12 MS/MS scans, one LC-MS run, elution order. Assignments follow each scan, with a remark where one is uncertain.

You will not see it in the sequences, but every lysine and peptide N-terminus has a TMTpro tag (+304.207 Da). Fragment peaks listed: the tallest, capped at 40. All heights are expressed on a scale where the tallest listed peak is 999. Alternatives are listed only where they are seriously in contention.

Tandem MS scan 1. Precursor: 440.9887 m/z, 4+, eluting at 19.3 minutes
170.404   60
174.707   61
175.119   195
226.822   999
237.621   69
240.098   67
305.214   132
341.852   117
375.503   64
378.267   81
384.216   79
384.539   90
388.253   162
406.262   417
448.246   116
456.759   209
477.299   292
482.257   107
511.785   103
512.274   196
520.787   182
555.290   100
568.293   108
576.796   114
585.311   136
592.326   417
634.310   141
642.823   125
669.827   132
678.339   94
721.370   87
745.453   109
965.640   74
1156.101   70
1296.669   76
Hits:
  TADEQQAPRRER (99%)
Mods: only the fixed ones; Calculated mass: 1759.9250 Da; Precursor error: +0.4 ppm; Matched intensity: 58%; Bonds covered: 6 of 11; Order taken from the database: Q6-E11
What each peak is: 175.119 is y1 +R | 456.759 is y7++ | 520.787 is y8++ +Q | 585.311 is y9++ +E | 642.823 is y10++ +D | 678.339 is y11++ +A | 406.262 is b1 +T | 477.299 is b2 +A | 592.326 is b3 +D | 721.370 is b4 +E | 384.216 is y6-NH3++ | 448.246 is y7-NH3++ | 511.785 is y8-H2O++ | 512.274 is y8-NH3++ | 576.796 is y9-NH3++ | 634.310 is y10-NH3++ | 669.827 is y11-NH3++ | 378.267 is a1 | 305.214 is tag ion

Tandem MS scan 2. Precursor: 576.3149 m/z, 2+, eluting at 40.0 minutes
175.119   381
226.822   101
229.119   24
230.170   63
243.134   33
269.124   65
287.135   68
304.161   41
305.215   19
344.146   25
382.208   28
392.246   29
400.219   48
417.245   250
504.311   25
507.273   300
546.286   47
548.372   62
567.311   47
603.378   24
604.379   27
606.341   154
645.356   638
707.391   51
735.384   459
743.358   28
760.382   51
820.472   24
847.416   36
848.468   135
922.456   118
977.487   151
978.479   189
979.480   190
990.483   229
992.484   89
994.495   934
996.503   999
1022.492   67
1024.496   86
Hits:
  SDVELER (99%)
Mods: only the fixed ones; Calculated mass: 1150.6155 Da; Precursor error: -0.2 ppm; Matched intensity: 45%; Bonds covered: 6 of 6; Order taken from the database: none
What each peak is: 175.119 is y1 +R | 304.161 is y2 +E | 417.245 is y3 +L | 546.286 is y4 +E | 645.356 is y5 +V | 760.382 is y6 +D | 392.246 is b1 +S | 507.273 is b2 +D | 606.341 is b3 +V | 735.384 is b4 +E | 848.468 is b5 +L | 287.135 is y2-NH3 | 400.219 is y3-NH3 | 743.358 is y6-NH3 | 707.391 is a4 | 820.472 is a5 | 567.311 is precursor-H2O++ | 229.119 is internal VE | 243.134 is internal EL | 344.146 is internal DVE | 305.215 is tag ion

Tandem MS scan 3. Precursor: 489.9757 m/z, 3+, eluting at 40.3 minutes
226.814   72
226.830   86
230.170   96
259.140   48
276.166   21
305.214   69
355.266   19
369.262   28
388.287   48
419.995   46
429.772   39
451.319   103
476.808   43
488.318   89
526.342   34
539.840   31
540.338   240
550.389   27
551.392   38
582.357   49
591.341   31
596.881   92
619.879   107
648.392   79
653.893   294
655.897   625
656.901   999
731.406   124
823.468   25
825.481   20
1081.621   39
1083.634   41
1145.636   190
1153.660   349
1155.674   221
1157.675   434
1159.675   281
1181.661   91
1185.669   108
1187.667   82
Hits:
  KGGEVLTR (90%)
Mods: only the fixed ones; Calculated mass: 1466.9066 Da; Precursor error: -0.9 ppm; Matched intensity: 13%; Bonds covered: 4 of 7; Order taken from the database: G2-E4, T7-R8
What each peak is: 276.166 is y2 +TR | 488.318 is y4 +VL | 731.406 is y7 +GGE | 369.262 is b1++ +K | 540.338 is b5++ | 596.881 is b6++ +L | 259.140 is y2-NH3 | 305.214 is tag ion

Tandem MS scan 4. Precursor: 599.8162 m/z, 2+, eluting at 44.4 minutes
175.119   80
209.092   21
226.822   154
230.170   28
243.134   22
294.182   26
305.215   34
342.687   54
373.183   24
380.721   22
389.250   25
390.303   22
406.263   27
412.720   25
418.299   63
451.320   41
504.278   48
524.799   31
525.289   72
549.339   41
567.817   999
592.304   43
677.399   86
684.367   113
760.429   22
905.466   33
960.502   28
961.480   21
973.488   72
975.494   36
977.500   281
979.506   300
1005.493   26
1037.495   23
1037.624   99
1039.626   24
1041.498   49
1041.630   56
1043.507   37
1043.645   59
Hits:
  LMQM(+15.99)AER (90%)
Mods: oxidation on M4; Calculated mass: 1197.6171 Da; Precursor error: +0.7 ppm; Matched intensity: 41%; Bonds covered: 4 of 6; Order taken from the database: M4-E6
What each peak is: 175.119 is y1 +R | 418.299 is b1 +L | 549.339 is b2 +M | 677.399 is b3 +Q | 390.303 is a1 | 567.817 is precursor-CH4SO++ | 305.215 is tag ion

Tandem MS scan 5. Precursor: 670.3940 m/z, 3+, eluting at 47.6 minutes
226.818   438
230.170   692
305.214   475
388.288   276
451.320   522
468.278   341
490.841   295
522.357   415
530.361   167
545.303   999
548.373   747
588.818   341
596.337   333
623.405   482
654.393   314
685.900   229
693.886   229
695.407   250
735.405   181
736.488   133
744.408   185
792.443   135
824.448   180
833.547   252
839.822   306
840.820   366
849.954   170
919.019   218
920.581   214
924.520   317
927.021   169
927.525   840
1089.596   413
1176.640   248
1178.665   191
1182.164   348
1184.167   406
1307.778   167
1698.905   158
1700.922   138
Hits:
  RIQGQSDSPLTAK (99%)
Mods: only the fixed ones; Calculated mass: 2008.1562 Da; Precursor error: +2.0 ppm; Matched intensity: 38%; Bonds covered: 6 of 12; Order taken from the database: R1-D7
What each peak is: 451.320 is y1 +K | 522.357 is y2 +A | 623.405 is y3 +T | 736.488 is y4 +L | 833.547 is y5 +P | 920.581 is y6 +S | 1089.596 is b7 | 545.303 is b7++ | 1176.640 is b8 +S | 588.818 is b8++ | 693.886 is b10++ +PL | 744.408 is b11++ +T | 735.405 is b11-H2O++ | 305.214 is tag ion

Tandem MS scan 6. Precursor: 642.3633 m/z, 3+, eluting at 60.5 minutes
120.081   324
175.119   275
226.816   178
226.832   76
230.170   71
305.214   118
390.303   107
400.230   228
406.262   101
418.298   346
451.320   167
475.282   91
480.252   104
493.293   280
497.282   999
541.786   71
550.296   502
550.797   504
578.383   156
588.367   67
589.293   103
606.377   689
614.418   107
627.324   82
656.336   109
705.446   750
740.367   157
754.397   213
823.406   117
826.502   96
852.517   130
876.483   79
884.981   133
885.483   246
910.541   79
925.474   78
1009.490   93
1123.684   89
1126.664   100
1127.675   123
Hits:
  LPVPDSPGLRPTTDR (90%)
Mods: only the fixed ones; Calculated mass: 1924.0703 Da; Precursor error: -1.1 ppm; Matched intensity: 31%; Bonds covered: 5 of 14; Order taken from the database: P2-V3, P4-D5, S6-R10, P11-D14
What each peak is: 175.119 is y1 +R | 589.293 is y5 | 550.296 is y10++ | 656.336 is y12++ +PD | 754.397 is y14++ +PV | 418.298 is b1 +L | 614.418 is b3 +PV | 826.502 is b5 +PD | 541.786 is y10-NH3++ | 390.303 is a1 | 305.214 is tag ion | 550.797 is y10++ iso1
Looks chimeric with: TSLVFGQM(+15.99)NEPPGAR/3 at m/z 642.00, with 400.230 is y4 | 493.293 is b2 | 497.282 is y5 | 606.377 is b3 | 705.446 is b4 | 740.367 is y7 | 852.517 is b5

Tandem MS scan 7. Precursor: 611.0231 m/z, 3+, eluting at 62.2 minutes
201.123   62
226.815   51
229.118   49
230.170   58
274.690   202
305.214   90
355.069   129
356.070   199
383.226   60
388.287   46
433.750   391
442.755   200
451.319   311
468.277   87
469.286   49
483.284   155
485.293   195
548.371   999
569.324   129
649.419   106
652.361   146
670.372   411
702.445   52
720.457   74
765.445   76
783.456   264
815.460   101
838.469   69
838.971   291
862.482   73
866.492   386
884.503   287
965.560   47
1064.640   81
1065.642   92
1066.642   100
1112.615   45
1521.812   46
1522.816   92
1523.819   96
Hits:
  SELLDSRFGAK (60%)
What each peak is: 451.319 is y1 +K | 485.293 is y6++ | 862.482 is b5 | 305.214 is tag ion

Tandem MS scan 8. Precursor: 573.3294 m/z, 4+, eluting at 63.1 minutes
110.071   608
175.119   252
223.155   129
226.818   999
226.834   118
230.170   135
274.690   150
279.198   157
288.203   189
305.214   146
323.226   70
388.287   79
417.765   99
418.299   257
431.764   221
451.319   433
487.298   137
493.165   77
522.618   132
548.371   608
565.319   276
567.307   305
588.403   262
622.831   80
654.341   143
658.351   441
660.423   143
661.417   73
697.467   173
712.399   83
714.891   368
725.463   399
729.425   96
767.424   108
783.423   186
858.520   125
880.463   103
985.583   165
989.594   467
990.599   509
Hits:
  LIGHHIADEQVTDILRR (99%)
Mods: only the fixed ones; Calculated mass: 2289.2878 Da; Precursor error: +0.3 ppm; Matched intensity: 43%; Bonds covered: 10 of 16; Order taken from the database: E9-D13, I14-R16
What each peak is: 175.119 is y1 +R | 279.198 is y4++ +ILR | 565.319 is y9++ | 622.831 is y10++ +D | 658.351 is y11++ +A | 714.891 is y12++ +I | 783.423 is y13++ +H | 522.618 is y13+++ | 880.463 is y15++ +GH | 418.299 is b1 +L | 588.403 is b3 +IG | 725.463 is b4 +H | 431.764 is b5++ +H | 697.467 is a4 | 110.071 is imm(H) | 305.214 is tag ion

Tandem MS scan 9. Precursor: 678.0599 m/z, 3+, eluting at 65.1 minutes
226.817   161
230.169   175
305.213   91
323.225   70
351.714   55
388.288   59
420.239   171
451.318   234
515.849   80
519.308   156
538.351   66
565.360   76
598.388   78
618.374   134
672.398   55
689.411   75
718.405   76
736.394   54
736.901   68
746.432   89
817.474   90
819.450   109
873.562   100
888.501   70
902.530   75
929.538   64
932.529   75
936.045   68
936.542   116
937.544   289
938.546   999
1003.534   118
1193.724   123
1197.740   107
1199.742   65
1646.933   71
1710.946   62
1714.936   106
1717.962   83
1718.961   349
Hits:
  LNADTLVIADHNK (90%)
Mods: only the fixed ones; Calculated mass: 2031.1610 Da; Precursor error: -1.5 ppm; Matched intensity: 14%; Bonds covered: 6 of 12; Order taken from the database: L1-D4, V7-D10
What each peak is: 451.318 is y1 +K | 565.360 is y2 +N | 351.714 is y3++ +H | 718.405 is b4 | 819.450 is b5 +T | 932.529 is b6 +L | 305.213 is tag ion
Looks chimeric with: DVVQAADKFK/3 at m/z 678.41, with 519.308 is b2 | 598.388 is y2 | 618.374 is b3 | 746.432 is b4 | 817.474 is b5 | 1003.534 is b7

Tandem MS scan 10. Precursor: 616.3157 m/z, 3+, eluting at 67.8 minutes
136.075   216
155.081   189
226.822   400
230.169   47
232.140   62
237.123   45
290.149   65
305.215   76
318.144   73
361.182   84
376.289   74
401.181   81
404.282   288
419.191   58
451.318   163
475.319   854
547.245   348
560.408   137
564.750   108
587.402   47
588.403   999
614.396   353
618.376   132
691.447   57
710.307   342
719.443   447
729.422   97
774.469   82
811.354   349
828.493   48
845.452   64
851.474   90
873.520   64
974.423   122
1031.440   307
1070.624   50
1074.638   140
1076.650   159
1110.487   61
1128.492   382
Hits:
  VAIMPGYTYGEEGR (99%)
Mods: only the fixed ones; Calculated mass: 1845.9256 Da; Precursor error: -0.2 ppm; Matched intensity: 73%; Bonds covered: 11 of 13; Order taken from the database: G10-E11, G13-R14
What each peak is: 232.140 is y2 +GR | 361.182 is y3 +E | 547.245 is y5 +GE | 710.307 is y6 +Y | 811.354 is y7 +T | 974.423 is y8 +Y | 1031.440 is y9 +G | 1128.492 is y10 +P | 564.750 is y10++ | 404.282 is b1 +V | 475.319 is b2 +A | 588.403 is b3 +I | 719.443 is b4 +M | 873.520 is b6 +PG | 1110.487 is y10-H2O | 376.289 is a1 | 560.408 is a3 | 691.447 is a4 | 155.081 is internal PG | 318.144 is internal PGY | 419.191 is internal PGYT | 136.075 is imm(Y) | 305.215 is tag ion

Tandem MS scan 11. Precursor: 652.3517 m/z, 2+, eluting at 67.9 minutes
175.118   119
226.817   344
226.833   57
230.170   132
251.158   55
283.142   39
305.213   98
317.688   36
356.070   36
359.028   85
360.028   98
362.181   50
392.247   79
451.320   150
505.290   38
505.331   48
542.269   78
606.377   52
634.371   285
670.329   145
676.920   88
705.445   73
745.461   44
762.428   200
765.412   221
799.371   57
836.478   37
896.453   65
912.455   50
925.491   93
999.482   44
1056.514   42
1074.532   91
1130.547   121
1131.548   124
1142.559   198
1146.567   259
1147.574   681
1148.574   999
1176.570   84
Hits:
  SLEQYFGR (99%)
Mods: only the fixed ones; Calculated mass: 1302.6893 Da; Precursor error: -0.3 ppm; Matched intensity: 24%; Bonds covered: 6 of 7; Order taken from the database: F6-G7
What each peak is: 175.118 is y1 +R | 542.269 is y4 +YFG | 670.329 is y5 +Q | 799.371 is y6 +E | 912.455 is y7 +L | 392.247 is b1 +S | 505.331 is b2 +L | 634.371 is b3 +E | 762.428 is b4 +Q | 925.491 is b5 +Y | 362.181 is y3-NH3 | 606.377 is a3 | 305.213 is tag ion

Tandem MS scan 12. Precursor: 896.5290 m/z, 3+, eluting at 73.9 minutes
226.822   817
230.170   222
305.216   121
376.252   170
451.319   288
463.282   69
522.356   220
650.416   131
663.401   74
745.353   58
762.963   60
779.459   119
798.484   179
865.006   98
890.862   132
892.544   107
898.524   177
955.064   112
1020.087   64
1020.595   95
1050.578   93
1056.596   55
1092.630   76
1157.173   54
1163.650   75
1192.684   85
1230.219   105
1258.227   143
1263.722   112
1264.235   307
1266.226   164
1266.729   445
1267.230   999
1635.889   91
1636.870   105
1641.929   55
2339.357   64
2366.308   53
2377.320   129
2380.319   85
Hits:
  ASLSGTQTIKAELEQAK (99%)
Mods: only the fixed ones; Calculated mass: 2686.5687 Da; Precursor error: -1.3 ppm; Matched intensity: 34%; Bonds covered: 12 of 16; Order taken from the database: G5-T8, A11-E12
What each peak is: 451.319 is y1 +K | 522.356 is y2 +A | 650.416 is y3 +Q | 779.459 is y4 +E | 892.544 is y5 +L | 1092.630 is y7 +AE | 762.963 is y8++ +K | 1056.596 is y14++ | 376.252 is b1 +A | 463.282 is b2 +S | 663.401 is b4 +LS | 1050.578 is b8 | 1163.650 is b9 +I | 798.484 is b10++ +K | 898.524 is b12++ +AE | 955.064 is b13++ +L | 890.862 is precursor-NH3+++ | 305.216 is tag ion

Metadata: Protein cleavage by trypsin. The instrument used was Orbitrap Fusion Lumos.